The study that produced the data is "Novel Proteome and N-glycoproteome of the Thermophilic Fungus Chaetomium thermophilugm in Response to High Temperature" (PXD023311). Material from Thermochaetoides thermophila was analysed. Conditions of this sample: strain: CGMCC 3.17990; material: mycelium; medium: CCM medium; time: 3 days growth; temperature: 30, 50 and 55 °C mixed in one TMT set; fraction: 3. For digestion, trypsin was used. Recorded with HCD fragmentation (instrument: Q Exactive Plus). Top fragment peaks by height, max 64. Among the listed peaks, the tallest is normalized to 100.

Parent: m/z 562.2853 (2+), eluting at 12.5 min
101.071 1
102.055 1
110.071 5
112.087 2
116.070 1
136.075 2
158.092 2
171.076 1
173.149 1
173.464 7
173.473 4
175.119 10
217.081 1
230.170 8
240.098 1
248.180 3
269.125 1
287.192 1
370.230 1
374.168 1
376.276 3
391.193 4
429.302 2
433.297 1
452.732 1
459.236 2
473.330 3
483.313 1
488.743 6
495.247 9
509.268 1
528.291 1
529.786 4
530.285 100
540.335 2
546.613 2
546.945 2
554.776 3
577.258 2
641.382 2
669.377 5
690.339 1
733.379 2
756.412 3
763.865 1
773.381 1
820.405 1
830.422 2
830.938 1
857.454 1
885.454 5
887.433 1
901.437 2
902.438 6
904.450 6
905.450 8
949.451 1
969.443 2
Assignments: 175.119 y1, 391.193 y3, 577.258 y5, 690.339 y6, 287.192 b1, 733.379 b5, 820.405 b6, 949.451 b7, 158.092 y1-NH3, 374.168 y3-NH3, 773.381 y7-CH4SO, 370.230 b2-CH4SO, 483.313 b3-CH4SO, 540.335 b4-CH4SO, 669.377 b5-CH4SO, 756.412 b6-CH4SO, 885.454 b7-CH4SO, 530.285 precursor-CH4SO++, 102.055 immonium E, 112.087 immonium R-NH3, 230.170 intact tag
Candidates, best first:
* (+229.16)-GM(+15.99)LGESER 0.90
Modifications: a TMT 6/10/11-plex tag on the N-terminus and oxidation on M2 | Precursor mass error: +1.6 ppm | Intensity explained: 60% | Cleavages seen: 6 of 7 | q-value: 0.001 | Protein match: 40S ribosomal protein s10-like protein (CTHT_0002610, G0RZD8) | Residues the ladder does not order: G4-E5